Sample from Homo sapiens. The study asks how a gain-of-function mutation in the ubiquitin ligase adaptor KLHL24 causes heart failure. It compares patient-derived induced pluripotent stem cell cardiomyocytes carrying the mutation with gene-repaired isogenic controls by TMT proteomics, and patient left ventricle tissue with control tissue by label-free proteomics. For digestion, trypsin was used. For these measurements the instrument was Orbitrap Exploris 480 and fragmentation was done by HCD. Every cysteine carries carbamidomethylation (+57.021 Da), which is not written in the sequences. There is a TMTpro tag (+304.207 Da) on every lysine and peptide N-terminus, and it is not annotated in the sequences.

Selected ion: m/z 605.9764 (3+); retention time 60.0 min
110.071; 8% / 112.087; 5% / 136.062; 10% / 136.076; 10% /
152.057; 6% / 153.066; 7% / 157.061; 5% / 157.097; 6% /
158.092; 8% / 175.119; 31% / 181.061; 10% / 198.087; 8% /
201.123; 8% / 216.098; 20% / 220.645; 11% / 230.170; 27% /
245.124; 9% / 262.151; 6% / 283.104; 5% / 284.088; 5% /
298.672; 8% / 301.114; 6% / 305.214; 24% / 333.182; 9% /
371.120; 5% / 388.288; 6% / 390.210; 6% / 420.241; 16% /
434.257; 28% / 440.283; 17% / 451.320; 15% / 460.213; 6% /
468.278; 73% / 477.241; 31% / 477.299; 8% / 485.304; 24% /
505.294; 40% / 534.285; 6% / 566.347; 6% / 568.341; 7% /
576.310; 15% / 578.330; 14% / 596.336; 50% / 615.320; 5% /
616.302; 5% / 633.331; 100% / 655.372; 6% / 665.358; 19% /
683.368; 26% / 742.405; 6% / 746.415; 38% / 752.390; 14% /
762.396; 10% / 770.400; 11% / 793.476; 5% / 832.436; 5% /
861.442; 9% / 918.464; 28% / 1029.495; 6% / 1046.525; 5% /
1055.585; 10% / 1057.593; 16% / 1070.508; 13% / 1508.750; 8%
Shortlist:
1. YQSSQGDIGVSQSR - 99%
PTMs: only the fixed ones
Precursor error: -0.5 ppm
Explained intensity: 66%
Bonds covered: 13 of 13
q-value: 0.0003
Species: Homo sapiens
Precursor neutral mass: 1814.907 Da
Order not shown by the fragments: none
Identified fragments:
* 112.087 = imm. R-17
* 136.076 = imm. Y
* 157.097 = int. GV
* 158.092 = y1-17
* 175.119 = y1
* 198.087 = int. QS-18
* 216.098 = int. QS
* 245.124 = y2-17
* 262.151 = y2
* 301.114 = int. QGD
* 305.214 = intact tag
* 390.210 = y3
* 440.283 = a1
* 460.213 = y4-17
* 468.278 = b1
* 477.241 = y4
* 568.341 = a2
* 576.310 = y5
* 578.330 = b2-18
* 596.336 = b2
* 615.320 = y6-18
* 616.302 = y6-17
* 633.331 = y6
* 655.372 = a3
* 665.358 = b3-18
* 683.368 = b3
* 742.405 = a4
* 746.415 = y7
* 752.390 = b4-18
* 770.400 = b4
* 861.442 = y8
* 918.464 = y9
* 1029.495 = y10-17
* 1046.525 = y10
* 1070.508 = b7